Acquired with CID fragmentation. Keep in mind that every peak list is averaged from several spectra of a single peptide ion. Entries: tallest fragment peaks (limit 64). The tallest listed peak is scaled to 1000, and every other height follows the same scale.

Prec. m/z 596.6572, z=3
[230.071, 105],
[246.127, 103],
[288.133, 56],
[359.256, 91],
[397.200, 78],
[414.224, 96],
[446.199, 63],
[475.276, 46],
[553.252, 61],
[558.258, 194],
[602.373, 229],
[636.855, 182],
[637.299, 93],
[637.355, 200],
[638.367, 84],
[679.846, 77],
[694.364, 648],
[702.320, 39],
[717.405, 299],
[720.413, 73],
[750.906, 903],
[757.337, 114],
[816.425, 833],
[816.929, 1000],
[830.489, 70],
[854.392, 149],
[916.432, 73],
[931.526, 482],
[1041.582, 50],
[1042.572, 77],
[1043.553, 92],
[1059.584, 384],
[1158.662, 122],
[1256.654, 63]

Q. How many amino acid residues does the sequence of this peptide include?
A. Residues: 16.

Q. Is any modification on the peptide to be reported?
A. None to report.

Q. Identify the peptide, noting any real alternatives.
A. GVMLDNVQTLDKDLVK 99%

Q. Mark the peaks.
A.
m/z 359.256: y3
m/z 602.373: y5
m/z 717.405: y6
m/z 830.489: y7
m/z 931.526: y8
m/z 1059.584: y9
m/z 1158.662: y10
m/z 636.855: y11++
m/z 694.364: y12++
m/z 750.906: y13++
m/z 816.425: y14++
m/z 288.133: b3
m/z 1041.582: y9-H2O
m/z 1042.572: y9-NH3
m/z 230.071: internal DN
m/z 637.355: y11++ M+1
m/z 816.929: y14++ M+1

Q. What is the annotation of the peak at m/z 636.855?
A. The m/z 636.855 peak is y11++, meaning the last 11 residues (NVQTLDKDLVK), charge 2+.